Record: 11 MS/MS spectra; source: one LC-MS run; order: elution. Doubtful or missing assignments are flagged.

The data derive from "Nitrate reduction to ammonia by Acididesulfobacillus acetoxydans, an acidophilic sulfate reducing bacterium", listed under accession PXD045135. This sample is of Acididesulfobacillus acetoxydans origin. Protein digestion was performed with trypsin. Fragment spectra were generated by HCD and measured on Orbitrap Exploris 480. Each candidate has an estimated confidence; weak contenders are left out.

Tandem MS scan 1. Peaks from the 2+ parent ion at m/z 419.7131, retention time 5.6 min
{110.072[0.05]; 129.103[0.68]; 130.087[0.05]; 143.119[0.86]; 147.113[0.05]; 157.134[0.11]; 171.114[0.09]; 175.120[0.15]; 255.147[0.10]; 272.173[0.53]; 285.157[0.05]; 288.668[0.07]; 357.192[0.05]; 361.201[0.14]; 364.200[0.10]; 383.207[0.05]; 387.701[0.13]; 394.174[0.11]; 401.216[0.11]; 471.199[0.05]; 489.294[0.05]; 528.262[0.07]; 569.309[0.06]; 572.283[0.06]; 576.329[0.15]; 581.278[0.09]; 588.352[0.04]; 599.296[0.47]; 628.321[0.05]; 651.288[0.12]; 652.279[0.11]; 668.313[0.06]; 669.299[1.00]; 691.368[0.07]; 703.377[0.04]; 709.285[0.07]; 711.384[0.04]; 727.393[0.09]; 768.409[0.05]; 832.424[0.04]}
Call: GINGNE[Dehydrated]PR
ID confidence: uncertain, 40%
Alternatives: something unlisted (uncertain, 60%)
Observed mass: 837.412 Da
Annotated peaks: [(143.119, "a2"), (171.114, "b2"), (175.120, "y1"), (255.147, "y2-17"), (272.173, "y2"), (285.157, "b3"), (383.207, "y3"), (651.288, "y6-17"), (668.313, "y6")]

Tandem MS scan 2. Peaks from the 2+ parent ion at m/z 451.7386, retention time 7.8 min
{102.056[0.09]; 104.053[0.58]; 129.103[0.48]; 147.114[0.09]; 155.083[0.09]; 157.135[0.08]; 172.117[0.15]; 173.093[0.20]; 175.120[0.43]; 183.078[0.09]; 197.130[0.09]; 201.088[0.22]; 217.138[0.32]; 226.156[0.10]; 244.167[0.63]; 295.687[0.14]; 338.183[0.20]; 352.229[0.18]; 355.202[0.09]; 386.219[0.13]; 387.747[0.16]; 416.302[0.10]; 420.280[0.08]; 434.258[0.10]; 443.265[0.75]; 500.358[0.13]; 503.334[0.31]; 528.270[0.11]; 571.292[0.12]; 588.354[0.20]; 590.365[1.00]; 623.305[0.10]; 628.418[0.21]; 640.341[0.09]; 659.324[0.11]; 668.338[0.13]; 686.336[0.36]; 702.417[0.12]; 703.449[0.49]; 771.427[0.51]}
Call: MITTT[Dehydrated]EPK
ID confidence: outside chance, 10%
Alternatives: MIT[Dehydrated]TTEPK (outside chance, 10%); MITT[Dehydrated]TEPK (outside chance, 10%); MITTTE[Dehydrated]PK (outside chance, 10%); something unlisted (uncertain, 60%)
The site of the modification is ambiguous.
Observed mass: 901.463 Da
Annotated peaks, taking the likeliest candidate: [(102.056, "imm(E)"), (104.053, "imm(M)"), (129.103, "y1-18"), (147.114, "y1"), (217.138, "a2"), (226.156, "y2-18"), (244.167, "y2"), (355.202, "y3-18"), (386.219, "y7^2"), (640.341, "y6-18"), (771.427, "y7")]

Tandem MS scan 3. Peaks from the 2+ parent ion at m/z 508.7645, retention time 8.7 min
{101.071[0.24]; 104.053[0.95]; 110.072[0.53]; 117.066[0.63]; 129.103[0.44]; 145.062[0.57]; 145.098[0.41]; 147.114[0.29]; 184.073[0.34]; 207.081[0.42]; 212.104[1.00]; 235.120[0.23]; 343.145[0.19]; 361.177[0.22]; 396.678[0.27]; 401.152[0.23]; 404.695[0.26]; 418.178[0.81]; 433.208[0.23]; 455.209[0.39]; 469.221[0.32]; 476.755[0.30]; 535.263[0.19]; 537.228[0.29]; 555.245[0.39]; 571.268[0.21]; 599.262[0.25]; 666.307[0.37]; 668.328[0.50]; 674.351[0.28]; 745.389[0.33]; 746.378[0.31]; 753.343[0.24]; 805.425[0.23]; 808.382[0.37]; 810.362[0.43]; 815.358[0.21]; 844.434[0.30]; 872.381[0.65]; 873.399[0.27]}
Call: no reliable match
Observed mass: 1015.514 Da

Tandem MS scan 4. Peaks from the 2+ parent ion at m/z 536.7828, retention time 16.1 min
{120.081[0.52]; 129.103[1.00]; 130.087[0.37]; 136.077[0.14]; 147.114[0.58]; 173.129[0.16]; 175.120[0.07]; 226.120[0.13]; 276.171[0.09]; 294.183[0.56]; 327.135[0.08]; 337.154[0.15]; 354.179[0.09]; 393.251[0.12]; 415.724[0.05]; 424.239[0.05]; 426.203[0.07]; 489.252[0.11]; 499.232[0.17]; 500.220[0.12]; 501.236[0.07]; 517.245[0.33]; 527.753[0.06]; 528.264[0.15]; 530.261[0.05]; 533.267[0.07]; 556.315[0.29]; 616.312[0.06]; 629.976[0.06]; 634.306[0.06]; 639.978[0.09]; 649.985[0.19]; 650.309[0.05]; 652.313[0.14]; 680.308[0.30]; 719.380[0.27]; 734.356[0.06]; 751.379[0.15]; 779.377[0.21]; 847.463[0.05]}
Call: [Glu->pyro-Glu]-ENKYYVFK
ID confidence: favoured, 75%
Alternatives: something unlisted (outside chance, 25%)
Observed mass: 1071.551 Da
Annotated peaks: [(120.081, "imm(F)"), (129.103, "y1-18"), (130.087, "y1-17"), (136.077, "imm(Y)"), (147.114, "y1"), (276.171, "y2-18"), (294.183, "y2"), (327.135, "int. YY"), (337.154, "b3-17"), (354.179, "b3"), (393.251, "y3"), (415.724, "y6-17^2"), (424.239, "y6^2"), (426.203, "int. YYV"), (489.252, "a4"), (499.232, "b4-18"), (500.220, "b4-17"), (517.245, "b4"), (528.264, "precursor-17^2"), (556.315, "y4"), (652.313, "a5"), (680.308, "b5"), (719.380, "y5"), (751.379, "a6"), (779.377, "b6")]

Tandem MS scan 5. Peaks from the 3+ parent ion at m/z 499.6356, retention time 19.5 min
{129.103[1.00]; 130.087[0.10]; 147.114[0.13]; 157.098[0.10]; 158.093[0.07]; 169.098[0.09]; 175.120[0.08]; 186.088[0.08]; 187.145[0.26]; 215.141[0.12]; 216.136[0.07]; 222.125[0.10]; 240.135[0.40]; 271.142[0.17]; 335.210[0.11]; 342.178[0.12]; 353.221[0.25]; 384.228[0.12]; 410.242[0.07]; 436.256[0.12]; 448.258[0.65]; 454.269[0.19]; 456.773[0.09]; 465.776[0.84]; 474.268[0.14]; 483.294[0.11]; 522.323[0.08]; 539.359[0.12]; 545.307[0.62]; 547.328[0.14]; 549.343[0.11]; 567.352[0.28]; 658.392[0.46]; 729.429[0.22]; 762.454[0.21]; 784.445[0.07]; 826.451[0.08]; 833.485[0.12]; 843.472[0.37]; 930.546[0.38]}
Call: [Glu->pyro-Glu]-EKITIPASKVPGFK
ID confidence: favoured, 70%
Alternatives: something unlisted (outside chance, 30%)
Observed mass: 1495.885 Da
Annotated peaks: [(129.103, "y1-18"), (130.087, "y1-17"), (147.114, "y1"), (169.098, "int. PA"), (187.145, "int. IT-28"), (215.141, "int. IT"), (216.136, "int. SK"), (222.125, "b2-18"), (240.135, "b2"), (335.210, "b3-18"), (353.221, "b3"), (384.228, "int. PASK"), (436.256, "b4-18"), (448.258, "y4"), (454.269, "b4"), (456.773, "y9-18^2"), (465.776, "y9^2"), (483.294, "int. PASKV"), (522.323, "y10^2"), (539.359, "a5"), (547.328, "y5"), (549.343, "b5-18"), (567.352, "b5"), (658.392, "y6-17"), (762.454, "y7"), (833.485, "y8"), (930.546, "y9")]

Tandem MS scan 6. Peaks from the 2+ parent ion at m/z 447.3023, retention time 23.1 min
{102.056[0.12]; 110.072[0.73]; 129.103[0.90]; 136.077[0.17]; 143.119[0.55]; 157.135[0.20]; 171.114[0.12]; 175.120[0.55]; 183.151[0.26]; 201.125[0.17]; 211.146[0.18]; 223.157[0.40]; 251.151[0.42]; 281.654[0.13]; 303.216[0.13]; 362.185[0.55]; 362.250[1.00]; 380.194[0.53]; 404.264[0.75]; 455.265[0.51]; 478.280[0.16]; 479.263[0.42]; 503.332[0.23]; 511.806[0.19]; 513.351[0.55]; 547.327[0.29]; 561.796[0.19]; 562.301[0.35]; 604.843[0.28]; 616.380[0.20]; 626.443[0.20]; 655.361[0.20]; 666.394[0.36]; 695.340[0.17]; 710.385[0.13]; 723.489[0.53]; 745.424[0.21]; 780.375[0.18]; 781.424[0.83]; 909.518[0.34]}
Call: GIPIIKPR
ID confidence: probable, 95%
Alternatives: none close
Modifications: none
Theoretical neutral mass: 892.5858 Da
Bonds covered: 4 of 7
Observed mass: 892.590 Da
Annotated peaks: [(143.119, "a2"), (171.114, "b2"), (175.120, "y1"), (362.250, "y6^2"), (513.351, "y4"), (626.443, "y5"), (723.489, "y6")]

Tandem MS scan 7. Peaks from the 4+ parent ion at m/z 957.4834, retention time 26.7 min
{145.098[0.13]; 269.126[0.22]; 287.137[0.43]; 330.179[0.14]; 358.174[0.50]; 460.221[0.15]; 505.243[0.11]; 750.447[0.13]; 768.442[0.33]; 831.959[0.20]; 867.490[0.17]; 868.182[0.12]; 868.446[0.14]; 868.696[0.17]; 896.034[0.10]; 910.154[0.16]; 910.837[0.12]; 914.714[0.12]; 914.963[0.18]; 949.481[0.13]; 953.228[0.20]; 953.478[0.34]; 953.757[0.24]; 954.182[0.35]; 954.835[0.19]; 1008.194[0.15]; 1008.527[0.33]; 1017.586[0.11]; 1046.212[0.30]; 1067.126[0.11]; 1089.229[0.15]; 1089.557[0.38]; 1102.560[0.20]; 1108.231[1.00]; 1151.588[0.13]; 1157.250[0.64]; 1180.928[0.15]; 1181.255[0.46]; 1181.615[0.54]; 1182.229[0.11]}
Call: ATNAFGENYMETHNDVLEKYGKYGLAK[Methyl]PTPANLR
ID confidence: outside chance, 15%
Alternatives: ATNAFGENYMETHNDVLEKYGK[Methyl]YGLAKPTPANLR (outside chance, 15%); something unlisted (favoured, 70%)
The site of the modification is ambiguous.
Observed mass: 3825.904 Da
Annotated peaks, taking the likeliest candidate: [(145.098, "a2"), (269.126, "b3-18"), (287.137, "b3"), (330.179, "a4"), (358.174, "b4"), (505.243, "b5"), (750.447, "y14^2"), (768.442, "y7"), (831.959, "y15^2"), (896.034, "y16^2"), (910.154, "y24^3"), (953.228, "precursor-17^4"), (953.478, "precursor-17^4 13C"), (1008.194, "y26^3"), (1008.527, "y26^3 13C"), (1046.212, "y27^3"), (1089.229, "y28^3"), (1089.557, "y28^3 13C"), (1108.231, "y29^3"), (1157.250, "y30^3"), (1180.928, "y31^3"), (1181.255, "y31^3 13C")]

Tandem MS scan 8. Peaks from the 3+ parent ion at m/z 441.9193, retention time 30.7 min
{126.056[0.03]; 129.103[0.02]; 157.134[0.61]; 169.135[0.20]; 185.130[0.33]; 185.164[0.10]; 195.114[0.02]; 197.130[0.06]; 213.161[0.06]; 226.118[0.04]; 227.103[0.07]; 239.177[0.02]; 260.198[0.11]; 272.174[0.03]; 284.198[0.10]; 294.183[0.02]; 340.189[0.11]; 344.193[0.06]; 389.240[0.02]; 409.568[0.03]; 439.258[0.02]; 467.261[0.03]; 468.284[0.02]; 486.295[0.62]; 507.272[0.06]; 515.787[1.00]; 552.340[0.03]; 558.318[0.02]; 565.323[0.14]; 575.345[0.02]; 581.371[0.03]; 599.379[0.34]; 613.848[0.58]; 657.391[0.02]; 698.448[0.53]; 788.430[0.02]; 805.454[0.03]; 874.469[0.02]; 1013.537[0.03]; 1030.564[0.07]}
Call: PPVPQMVFRPR
ID confidence: secure, 99%
Alternatives: none close
Modifications: none
Theoretical neutral mass: 1322.7281 Da
Bonds covered: 7 of 10
Observed mass: 1322.736 Da
Annotated peaks: [(195.114, "b2"), (272.174, "y2"), (294.183, "b3"), (344.193, "y8^3"), (409.568, "y10^3"), (467.261, "y7^2"), (507.272, "y8-17^2"), (515.787, "y8^2"), (558.318, "y4-17"), (565.323, "y9^2"), (575.345, "y4"), (613.848, "y10^2"), (657.391, "y5-17"), (788.430, "y6-17"), (805.454, "y6"), (1013.537, "y8-17"), (1030.564, "y8")]

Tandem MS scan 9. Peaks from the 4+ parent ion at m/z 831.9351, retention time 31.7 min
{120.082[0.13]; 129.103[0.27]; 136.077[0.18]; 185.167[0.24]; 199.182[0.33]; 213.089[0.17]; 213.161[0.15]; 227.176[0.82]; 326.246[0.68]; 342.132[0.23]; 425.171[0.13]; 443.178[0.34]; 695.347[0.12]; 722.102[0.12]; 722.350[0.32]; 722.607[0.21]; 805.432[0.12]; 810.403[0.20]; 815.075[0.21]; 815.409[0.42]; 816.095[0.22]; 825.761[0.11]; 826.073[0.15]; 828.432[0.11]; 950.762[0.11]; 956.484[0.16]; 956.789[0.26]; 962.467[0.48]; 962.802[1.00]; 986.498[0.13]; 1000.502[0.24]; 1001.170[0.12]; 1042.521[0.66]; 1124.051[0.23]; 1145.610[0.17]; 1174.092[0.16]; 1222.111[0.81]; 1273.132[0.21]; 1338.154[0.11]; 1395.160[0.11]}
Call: LLVLPDETPVYPGHGESTTIGRERSENPFL with an M+1 precursor
ID confidence: uncertain, 60%
Alternatives: something unlisted (uncertain, 40%)
Observed mass: 3323.711 Da (M+1 peak)
Annotated peaks: [(120.082, "imm(F)"), (136.077, "imm(Y)"), (185.167, "int. LV-28"), (199.182, "a2"), (213.089, "int. PD"), (213.161, "int. LV"), (227.176, "b2"), (326.246, "b3"), (342.132, "int. PDE"), (443.178, "int. PDET"), (695.347, "y19^3"), (815.075, "y22^3"), (815.409, "y22^3 13C"), (956.484, "y17-18^2"), (962.467, "y26^3"), (962.802, "y26^3 13C"), (1042.521, "y19^2"), (1124.051, "y20^2"), (1222.111, "y22^2")]

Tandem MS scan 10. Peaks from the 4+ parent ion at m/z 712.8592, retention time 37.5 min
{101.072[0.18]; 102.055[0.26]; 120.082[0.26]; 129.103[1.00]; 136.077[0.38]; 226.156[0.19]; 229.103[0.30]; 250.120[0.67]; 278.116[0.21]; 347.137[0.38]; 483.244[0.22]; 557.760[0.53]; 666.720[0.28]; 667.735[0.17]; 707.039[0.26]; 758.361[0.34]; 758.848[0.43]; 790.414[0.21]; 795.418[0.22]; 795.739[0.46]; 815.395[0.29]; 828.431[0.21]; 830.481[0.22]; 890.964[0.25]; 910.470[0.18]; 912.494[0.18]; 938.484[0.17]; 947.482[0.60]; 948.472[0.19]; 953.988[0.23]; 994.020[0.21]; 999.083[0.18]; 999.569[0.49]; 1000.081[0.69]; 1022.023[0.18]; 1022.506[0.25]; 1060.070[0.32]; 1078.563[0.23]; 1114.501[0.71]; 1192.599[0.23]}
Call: NYSVPMIGSMIKAIEVPDEDEEKPR with an M+1 precursor
ID confidence: probable, 90%
Alternatives: none close
Modifications: none
Theoretical neutral mass: 2846.3830 Da
Bonds covered: 6 of 24
Observed mass: 2847.408 Da (M+1 peak)
Annotated peaks: [(102.055, "imm(E)"), (136.077, "imm(Y)"), (250.120, "a2"), (278.116, "b2"), (347.137, "b3-18"), (557.760, "y9^2"), (795.418, "y21^3"), (828.431, "y22^3"), (1022.023, "y18^2"), (1078.563, "y19^2"), (1114.501, "y9"), (1192.599, "y21^2")]

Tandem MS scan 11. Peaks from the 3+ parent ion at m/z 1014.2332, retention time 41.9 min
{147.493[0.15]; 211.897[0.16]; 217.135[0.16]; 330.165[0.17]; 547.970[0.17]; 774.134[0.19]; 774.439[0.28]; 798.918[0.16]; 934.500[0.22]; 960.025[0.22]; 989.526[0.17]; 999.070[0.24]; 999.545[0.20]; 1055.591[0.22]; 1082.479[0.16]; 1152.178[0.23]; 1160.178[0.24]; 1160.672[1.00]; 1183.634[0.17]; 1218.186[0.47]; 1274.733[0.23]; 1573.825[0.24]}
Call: TDIYLDPLIKPLGVN[Deamidated]HKFGAEVLETTR
ID confidence: outside chance, 35%
Alternatives: TDIYLDPLIKPLGVNHKFGAEVLETTR with an M+1 precursor (outside chance, 5%); something unlisted (uncertain, 60%)
Either deamidation, or the instrument picked a heavier isotope.
Observed mass: 3039.678 Da
Annotated peaks, taking the likeliest candidate: [(330.165, "b3"), (960.025, "b17^2"), (999.070, "y18^2"), (1055.591, "y19^2"), (1160.672, "y21^2"), (1218.186, "y22^2"), (1274.733, "y23^2")]